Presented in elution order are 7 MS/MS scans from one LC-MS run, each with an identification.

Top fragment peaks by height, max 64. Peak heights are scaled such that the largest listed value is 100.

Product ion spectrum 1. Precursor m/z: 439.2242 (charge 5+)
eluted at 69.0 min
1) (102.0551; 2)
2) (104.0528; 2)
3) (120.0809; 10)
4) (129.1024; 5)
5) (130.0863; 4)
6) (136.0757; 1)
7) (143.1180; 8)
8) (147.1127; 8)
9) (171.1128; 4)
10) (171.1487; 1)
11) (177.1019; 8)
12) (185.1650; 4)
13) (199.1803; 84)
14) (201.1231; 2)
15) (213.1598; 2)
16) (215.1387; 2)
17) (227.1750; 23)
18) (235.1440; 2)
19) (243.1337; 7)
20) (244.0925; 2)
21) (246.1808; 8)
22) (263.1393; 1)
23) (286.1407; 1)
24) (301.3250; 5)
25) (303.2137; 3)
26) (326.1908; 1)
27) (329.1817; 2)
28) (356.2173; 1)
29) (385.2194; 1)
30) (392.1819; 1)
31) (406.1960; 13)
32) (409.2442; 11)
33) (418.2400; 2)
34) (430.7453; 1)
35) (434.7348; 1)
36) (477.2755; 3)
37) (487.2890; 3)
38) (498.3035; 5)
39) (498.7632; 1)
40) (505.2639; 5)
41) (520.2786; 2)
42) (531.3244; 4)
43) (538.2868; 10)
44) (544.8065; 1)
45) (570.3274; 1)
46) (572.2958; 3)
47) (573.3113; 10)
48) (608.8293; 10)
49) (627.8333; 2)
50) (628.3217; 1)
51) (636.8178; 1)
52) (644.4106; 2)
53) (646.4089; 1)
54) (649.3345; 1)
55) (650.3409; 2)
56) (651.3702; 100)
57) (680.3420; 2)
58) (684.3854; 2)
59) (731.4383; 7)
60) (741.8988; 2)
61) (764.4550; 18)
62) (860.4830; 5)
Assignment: GFIRLDMSEFQERHEVAK 90%
Residues the ladder does not order: G1-M7, E12-A17
Peak labels:
mz,ion
147.1127,y1
434.7348,y7(2+)
498.7632,y8(2+)
572.2958,y9(2+)
636.8178,y10(2+)
680.3420,y11(2+)
129.1024,y1-18
130.0863,y1-17
201.1231,y2-17
684.3854,b6-18
177.1019,a2
102.0551,imm(E)
104.0528,imm(M)
120.0809,imm(F)
Further peaks fit a co-eluting peptide: VAGDIESLLDRK/3 at m/z 439.25, with b2 171.1128, y2 303.2137, y3 418.2400, y4 531.3244, y5 644.4106, y6 731.4383, y7 860.4830

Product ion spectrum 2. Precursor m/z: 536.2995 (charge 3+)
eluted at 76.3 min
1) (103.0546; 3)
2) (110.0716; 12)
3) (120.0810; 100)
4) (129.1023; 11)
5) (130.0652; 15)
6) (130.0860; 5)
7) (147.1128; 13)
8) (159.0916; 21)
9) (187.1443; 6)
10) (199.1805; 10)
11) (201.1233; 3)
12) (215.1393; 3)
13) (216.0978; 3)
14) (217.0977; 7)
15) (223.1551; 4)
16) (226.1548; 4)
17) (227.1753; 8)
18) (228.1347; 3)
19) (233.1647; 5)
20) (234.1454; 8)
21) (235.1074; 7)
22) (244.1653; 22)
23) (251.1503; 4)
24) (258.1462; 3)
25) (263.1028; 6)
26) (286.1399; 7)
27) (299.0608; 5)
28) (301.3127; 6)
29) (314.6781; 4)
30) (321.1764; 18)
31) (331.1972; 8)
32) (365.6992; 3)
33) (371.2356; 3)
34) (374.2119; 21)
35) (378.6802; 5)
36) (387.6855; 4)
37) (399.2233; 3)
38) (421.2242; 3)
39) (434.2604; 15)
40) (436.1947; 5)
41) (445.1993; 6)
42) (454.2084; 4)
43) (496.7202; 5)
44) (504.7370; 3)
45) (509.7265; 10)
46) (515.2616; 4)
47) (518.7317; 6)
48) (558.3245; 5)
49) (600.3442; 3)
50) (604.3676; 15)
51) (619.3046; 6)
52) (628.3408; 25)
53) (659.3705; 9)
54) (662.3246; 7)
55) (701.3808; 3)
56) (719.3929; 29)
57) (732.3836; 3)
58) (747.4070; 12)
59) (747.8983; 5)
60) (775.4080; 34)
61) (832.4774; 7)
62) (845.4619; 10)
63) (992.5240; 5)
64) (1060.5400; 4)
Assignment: ITRQEFIDGILSSK 99%
Residues the ladder does not order: Q4-E5
Peak labels:
mz,ion
147.1128,y1
234.1454,y2
321.1764,y3
434.2604,y4
604.3676,y6
719.3929,y7
832.4774,y8
747.4070,y13(2+)
215.1393,b2
371.2356,b3
628.3408,b5
314.6781,b5(2+)
775.4080,b6
1060.5400,b9
129.1023,y1-18
130.0860,y1-17
701.3808,y7-18
187.1443,a2
600.3442,a5
199.1805,internal-IL-28
201.1233,internal-LS
227.1753,internal-IL
286.1399,internal-IDG
399.2233,internal-IDGI
120.0810,imm(F)

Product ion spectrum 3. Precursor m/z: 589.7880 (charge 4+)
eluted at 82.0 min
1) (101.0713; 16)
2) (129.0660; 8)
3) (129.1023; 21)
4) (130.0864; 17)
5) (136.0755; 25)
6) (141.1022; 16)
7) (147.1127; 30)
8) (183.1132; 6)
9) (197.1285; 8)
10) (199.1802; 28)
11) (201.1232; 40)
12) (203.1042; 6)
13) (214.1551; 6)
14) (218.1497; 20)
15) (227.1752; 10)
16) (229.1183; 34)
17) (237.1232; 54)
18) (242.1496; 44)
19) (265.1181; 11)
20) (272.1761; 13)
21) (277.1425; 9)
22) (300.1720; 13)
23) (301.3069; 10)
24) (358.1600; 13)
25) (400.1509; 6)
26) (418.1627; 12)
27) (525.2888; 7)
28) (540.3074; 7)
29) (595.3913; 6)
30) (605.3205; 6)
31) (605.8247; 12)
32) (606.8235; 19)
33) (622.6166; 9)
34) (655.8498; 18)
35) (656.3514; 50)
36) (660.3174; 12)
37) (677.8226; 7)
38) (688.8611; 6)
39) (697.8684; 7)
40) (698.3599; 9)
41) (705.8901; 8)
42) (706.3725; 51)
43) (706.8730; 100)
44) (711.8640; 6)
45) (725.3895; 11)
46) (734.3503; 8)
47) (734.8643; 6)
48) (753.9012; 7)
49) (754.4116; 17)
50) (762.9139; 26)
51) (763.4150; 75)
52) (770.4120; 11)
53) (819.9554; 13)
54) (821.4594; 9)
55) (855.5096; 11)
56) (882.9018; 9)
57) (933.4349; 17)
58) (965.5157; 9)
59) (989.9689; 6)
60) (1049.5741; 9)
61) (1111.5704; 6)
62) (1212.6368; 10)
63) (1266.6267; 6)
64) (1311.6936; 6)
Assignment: TYILTCEHDVLRDDGIMYAK 90%
Residues the ladder does not order: T1-Y2, C6-H8, D9-Y18
Peak labels:
mz,ion
147.1127,y1
218.1497,y2
698.3599,y12(2+)
882.9018,y15(2+)
933.4349,y16(2+)
622.6166,y16(3+)
989.9689,y17(2+)
660.3174,y17(3+)
265.1181,b2
129.1023,y1-18
130.0864,y1-17
201.1232,y2-17
237.1232,a2
136.0755,imm(Y)
Further peaks fit a co-eluting peptide: VEEVVYDLSIRGFNK/3 at m/z 589.98, with b2 229.1183, b3 358.1600, y7 821.4594, y9 1049.5741, y10 1212.6368

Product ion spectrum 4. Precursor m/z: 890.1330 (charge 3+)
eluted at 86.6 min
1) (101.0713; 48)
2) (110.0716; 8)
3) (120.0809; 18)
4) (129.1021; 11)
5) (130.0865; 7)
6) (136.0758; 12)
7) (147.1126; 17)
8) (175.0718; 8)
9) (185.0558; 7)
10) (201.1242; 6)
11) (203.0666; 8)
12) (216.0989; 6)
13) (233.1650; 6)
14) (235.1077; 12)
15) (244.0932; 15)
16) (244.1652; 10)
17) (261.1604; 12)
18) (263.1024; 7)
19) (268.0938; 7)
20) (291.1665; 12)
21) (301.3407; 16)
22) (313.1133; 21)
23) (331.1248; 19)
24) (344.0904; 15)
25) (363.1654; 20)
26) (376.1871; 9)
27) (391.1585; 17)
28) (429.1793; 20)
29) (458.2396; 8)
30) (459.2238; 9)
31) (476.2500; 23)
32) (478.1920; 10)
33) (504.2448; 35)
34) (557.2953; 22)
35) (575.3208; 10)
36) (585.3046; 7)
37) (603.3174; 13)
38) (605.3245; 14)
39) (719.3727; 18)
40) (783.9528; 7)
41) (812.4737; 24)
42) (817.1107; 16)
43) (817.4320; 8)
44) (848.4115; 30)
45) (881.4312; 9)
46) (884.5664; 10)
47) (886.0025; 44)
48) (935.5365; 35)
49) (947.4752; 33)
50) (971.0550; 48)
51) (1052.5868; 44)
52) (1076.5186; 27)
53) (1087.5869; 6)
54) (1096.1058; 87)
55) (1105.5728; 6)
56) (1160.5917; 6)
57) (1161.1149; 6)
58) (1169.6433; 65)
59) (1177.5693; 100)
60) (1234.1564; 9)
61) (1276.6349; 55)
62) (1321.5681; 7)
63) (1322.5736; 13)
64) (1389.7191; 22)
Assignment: DSQFSYAVFGPRVASGDLQVQRLK 90%
Residues the ladder does not order: D1-S2, P11-D17, L18-L23
Peak labels:
mz,ion
147.1126,y1
884.5664,y7
783.9528,y14(2+)
812.4737,y15(2+)
886.0025,y16(2+)
935.5365,y17(2+)
971.0550,y18(2+)
1052.5868,y19(2+)
1096.1058,y20(2+)
1169.6433,y21(2+)
203.0666,b2
331.1248,b3
478.1920,b4
129.1021,y1-18
130.0865,y1-17
1087.5869,y20-17(2+)
1161.1149,y21-17(2+)
185.0558,b2-18
313.1133,b3-18
175.0718,a2
216.0989,internal-SQ
235.1077,internal-FS
363.1654,internal-SQF
101.0713,imm(Q)
120.0809,imm(F)
136.0758,imm(Y)
Further peaks fit a co-eluting peptide: GADFLVTEVENGGSLGSK/2 at m/z 890.44, with b3 244.0932, y3 291.1665, b4 391.1585, b5 504.2448, b6 603.3174, y7 605.3245, y8 719.3727, y9 848.4115, y10 947.4752, y11 1076.5186, y12 1177.5693, y13 1276.6349, y14 1389.7191

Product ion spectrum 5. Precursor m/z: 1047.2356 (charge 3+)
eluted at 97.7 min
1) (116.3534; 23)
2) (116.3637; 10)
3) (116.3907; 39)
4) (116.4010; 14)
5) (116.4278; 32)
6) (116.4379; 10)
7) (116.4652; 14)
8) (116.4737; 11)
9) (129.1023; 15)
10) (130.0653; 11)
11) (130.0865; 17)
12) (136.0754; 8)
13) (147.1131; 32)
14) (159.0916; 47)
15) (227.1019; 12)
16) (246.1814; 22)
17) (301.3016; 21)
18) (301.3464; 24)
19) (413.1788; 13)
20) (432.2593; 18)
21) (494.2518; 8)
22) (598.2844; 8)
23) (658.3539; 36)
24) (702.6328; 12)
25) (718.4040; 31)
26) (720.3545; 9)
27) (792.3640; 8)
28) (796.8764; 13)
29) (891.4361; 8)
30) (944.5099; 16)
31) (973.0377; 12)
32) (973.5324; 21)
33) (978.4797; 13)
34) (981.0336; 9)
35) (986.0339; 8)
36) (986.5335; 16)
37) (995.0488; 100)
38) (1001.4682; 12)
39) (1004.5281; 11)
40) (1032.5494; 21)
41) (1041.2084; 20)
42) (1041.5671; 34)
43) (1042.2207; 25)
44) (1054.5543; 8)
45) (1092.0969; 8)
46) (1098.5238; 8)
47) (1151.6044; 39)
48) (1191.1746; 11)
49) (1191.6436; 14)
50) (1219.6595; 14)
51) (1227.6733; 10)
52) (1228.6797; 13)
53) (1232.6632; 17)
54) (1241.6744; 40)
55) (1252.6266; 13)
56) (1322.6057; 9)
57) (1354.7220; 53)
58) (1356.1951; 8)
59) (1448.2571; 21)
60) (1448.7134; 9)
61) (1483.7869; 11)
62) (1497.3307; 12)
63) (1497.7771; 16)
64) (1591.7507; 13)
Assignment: GLTPARAAEILARDGPNALTPPPTTPEWVK 90%
Residues the ladder does not order: G1-D14, G15-T20, P23-T25, P26-E27
Peak labels:
mz,ion
147.1131,y1
246.1814,y2
432.2593,y3
658.3539,y5
1054.5543,y9
1151.6044,y10
718.4040,b14(2+)
995.0488,b20(2+)
1092.0969,b22(2+)
1241.6744,b25(2+)
1354.7220,b27(2+)
129.1023,y1-18
130.0865,y1-17
986.0339,b20-18(2+)
986.5335,b20-17(2+)
1232.6632,b25-18(2+)
1041.5671,parent-17(3+)
227.1019,internal-PE
413.1788,internal-PEW
159.0916,imm(W)

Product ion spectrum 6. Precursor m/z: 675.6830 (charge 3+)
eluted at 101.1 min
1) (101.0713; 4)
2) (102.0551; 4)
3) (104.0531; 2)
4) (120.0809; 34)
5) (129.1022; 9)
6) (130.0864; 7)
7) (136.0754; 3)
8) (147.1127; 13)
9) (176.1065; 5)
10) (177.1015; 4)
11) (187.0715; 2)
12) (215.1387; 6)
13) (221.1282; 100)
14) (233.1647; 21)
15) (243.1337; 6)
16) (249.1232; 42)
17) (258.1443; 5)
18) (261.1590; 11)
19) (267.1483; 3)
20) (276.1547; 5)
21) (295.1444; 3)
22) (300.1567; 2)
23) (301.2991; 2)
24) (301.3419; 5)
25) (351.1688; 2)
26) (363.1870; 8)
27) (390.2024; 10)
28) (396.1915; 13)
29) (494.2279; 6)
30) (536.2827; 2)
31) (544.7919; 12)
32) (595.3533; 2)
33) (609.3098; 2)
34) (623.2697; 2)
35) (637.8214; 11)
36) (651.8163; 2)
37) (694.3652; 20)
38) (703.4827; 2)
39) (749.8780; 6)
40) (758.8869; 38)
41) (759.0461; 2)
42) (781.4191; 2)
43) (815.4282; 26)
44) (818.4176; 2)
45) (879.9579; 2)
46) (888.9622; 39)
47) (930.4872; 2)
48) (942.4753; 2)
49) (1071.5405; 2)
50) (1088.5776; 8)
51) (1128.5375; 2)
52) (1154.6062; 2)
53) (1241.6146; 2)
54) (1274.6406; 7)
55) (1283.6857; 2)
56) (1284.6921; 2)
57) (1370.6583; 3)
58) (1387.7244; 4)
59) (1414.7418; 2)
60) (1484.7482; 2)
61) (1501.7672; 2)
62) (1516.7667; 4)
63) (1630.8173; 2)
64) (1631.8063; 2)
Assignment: TFFIEIGEPRLVEMSEK 99%
Residues the ladder does not order: T1-F2, P9-V12
Peak labels:
mz,ion
147.1127,y1
276.1547,y2
363.1870,y3
494.2279,y4
623.2697,y5
1088.5776,y9
544.7919,y9(2+)
609.3098,y10(2+)
1274.6406,y11
637.8214,y11(2+)
1387.7244,y12
694.3652,y12(2+)
1516.7667,y13
758.8869,y13(2+)
815.4282,y14(2+)
888.9622,y15(2+)
249.1232,b2
396.1915,b3
129.1022,y1-18
130.0864,y1-17
258.1443,y2-18
1071.5405,y9-17
536.2827,y9-17(2+)
749.8780,y13-18(2+)
879.9579,y15-18(2+)
221.1282,a2
187.0715,internal-GE
215.1387,internal-IE-28
233.1647,internal-FI-28
243.1337,internal-IE
261.1590,internal-FI
267.1483,internal-FF-28
295.1444,internal-FF
300.1567,internal-EIG
390.2024,internal-FIE
595.3533,internal-PRLVE
102.0551,imm(E)
104.0531,imm(M)
120.0809,imm(F)

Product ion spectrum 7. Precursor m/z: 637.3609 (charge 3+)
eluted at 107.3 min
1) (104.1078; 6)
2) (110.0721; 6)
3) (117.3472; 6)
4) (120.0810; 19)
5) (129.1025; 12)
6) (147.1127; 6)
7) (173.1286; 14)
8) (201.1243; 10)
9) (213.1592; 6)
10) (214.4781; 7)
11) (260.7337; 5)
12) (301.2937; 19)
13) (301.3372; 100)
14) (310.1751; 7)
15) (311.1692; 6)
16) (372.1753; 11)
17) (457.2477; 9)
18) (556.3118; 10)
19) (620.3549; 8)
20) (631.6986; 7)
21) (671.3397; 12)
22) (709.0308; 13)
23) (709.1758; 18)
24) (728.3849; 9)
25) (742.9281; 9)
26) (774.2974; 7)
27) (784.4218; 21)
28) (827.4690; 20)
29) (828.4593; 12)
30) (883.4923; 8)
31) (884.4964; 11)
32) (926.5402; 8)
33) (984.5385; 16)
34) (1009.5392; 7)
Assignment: [Acetyl]-TDLLRSVVTVIDVFYK 99%
Residues the ladder does not order: T1-L3, L4-S6
Peak labels:
mz,ion
147.1127,y1
310.1751,y2
457.2477,y3
556.3118,y4
671.3397,y5
784.4218,y6
883.4923,y7
984.5385,y8
372.1753,b3
728.3849,b6
827.4690,b7
926.5402,b8
129.1025,y1-18
120.0810,imm(F)

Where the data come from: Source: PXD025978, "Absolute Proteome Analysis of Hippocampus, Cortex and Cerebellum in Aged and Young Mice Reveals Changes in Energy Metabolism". Source species: Mus musculus. Conditions of this sample: strain: C57BL/10J; extract: SDS lysate, MED FASP LysC and trypsin digest. Protease for the digest: trypsin. Setup: Q Exactive HF, HCD.